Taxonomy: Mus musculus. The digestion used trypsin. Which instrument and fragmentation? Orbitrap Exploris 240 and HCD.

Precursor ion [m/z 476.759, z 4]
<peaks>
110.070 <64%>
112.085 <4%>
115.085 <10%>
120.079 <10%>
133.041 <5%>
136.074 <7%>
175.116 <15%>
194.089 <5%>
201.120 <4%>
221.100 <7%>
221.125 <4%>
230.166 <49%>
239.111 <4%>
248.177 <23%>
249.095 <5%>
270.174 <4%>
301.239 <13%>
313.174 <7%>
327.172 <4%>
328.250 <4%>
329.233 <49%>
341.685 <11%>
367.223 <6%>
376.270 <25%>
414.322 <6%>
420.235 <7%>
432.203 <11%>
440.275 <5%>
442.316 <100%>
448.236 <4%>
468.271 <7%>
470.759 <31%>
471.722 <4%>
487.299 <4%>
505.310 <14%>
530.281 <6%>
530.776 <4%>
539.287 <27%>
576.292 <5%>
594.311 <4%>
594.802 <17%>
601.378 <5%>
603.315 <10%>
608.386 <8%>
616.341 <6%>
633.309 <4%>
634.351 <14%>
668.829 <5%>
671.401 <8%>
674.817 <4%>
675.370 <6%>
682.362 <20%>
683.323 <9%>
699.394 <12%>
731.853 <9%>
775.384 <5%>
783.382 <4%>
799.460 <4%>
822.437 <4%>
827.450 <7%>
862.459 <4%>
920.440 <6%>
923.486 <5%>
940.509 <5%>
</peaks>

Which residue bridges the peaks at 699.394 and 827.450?
Gap of 128.056 observed, consistent with residue mass 128.059 for glutamine (Q).

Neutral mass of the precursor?
1903.007 Da, calculated as (m/z − 1.00728) × 4.

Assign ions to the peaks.
442.316 -> b2 | 110.070 -> Imm-H | 329.233 -> b1 | 230.166 -> cleaved tag | 470.759 -> y5++ | 539.287 -> y6++ | 594.802 -> y7-NH3++ | 175.116 -> y1 | 301.239 -> a1 | 699.394 -> b4 | 120.079 -> Imm-F | 603.315 -> y7++ | 683.323 -> y8++ | 731.853 -> y9++ | 671.401 -> a4 | 420.235 -> y4++ | 827.450 -> b5 | 221.100 -> int(HT-H2O) | 675.370 -> y3-NH3 | 414.322 -> a2 | 530.281 -> y6-H2O++ | 940.509 -> y5 | 923.486 -> y5-NH3 | 133.041 -> Imm-C(cam) | 822.437 -> y4-NH3 | 239.111 -> int(HT) | 594.311 -> y7-H2O++ | 799.460 -> a5 | 674.817 -> y8-NH3++ | 112.085 -> Imm-R-NH3 | 530.776 -> y6-NH3++

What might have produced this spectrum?
  [TMT6plex]-VLPC[Carbamidomethyl]QHTFC[Carbamidomethyl]K[TMT6plex]R [very strong]

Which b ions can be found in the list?
b1, b2, b4 and b5.

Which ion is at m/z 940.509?
The ion y5 accounts for m/z 940.509: the last 5 residues (TFCKR), charge 1+.

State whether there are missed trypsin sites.
1, namely after K10.